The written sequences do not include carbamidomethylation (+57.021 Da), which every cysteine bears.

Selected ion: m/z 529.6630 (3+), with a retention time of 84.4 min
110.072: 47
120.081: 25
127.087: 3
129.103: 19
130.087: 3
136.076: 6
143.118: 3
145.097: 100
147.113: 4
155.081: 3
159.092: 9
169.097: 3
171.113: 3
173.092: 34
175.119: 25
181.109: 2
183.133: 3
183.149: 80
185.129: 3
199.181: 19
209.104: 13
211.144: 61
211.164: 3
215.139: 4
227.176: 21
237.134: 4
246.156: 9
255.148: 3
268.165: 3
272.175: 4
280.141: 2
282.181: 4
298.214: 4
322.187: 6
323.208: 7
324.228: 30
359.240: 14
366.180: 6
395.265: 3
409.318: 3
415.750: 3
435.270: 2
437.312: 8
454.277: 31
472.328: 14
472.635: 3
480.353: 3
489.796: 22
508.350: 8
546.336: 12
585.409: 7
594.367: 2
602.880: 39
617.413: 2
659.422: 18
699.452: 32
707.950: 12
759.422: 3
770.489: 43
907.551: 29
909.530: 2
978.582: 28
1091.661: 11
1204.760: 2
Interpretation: TAPLLLAHANLLLAR
ID confidence: near certain, 99%
Alternative assignments: none
Molecular formula: C73H127N21O18; Theoretical neutral mass: 1585.9668 Da; Precursor error: +0.2 ppm; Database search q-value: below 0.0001; Protein: Adventurous gliding motility protein (MXAN_2915, Q1D897); Position in protein: 449-463; Stretches of unproven order: T1-A2
Peaks accounted for: a_2 145.097; PL-CO internal 183.149; PL internal 211.144; immonium H 110.072; y_7 770.489; y_11^2+ 602.880; b_2 173.092; y_6 699.452; y_8^2+ 454.277; PLL internal 324.228; y_8 907.551; y_9 978.582; y_1 175.119; y_9^2+ 489.796; LL internal 227.176; LL-CO internal 199.181; y_12^2+ 659.422; y_4 472.328; y_3 359.240; AH internal 209.104; y_13^2+ 707.950; y_10^2+ 546.336; y_10 1091.661; y_2 246.156; PLLLA internal 508.350; PLLL internal 437.312; y_5 585.409; LAH internal 322.187; LLA internal 298.214; APL internal 282.181; APLL internal 395.265; LA internal 185.129; b_2-H2O 155.081; AP internal 169.097; LLAH internal 435.270; AH-CO internal 181.109; AHA internal 280.141; y_11 1204.760; y_11-NH3^2+ 594.367

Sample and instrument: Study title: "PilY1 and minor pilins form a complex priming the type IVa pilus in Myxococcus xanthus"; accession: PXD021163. The sample is from Myxococcus xanthus DK 1622. Enzyme used for proteolysis: trypsin. The spectra were recorded on Q Exactive.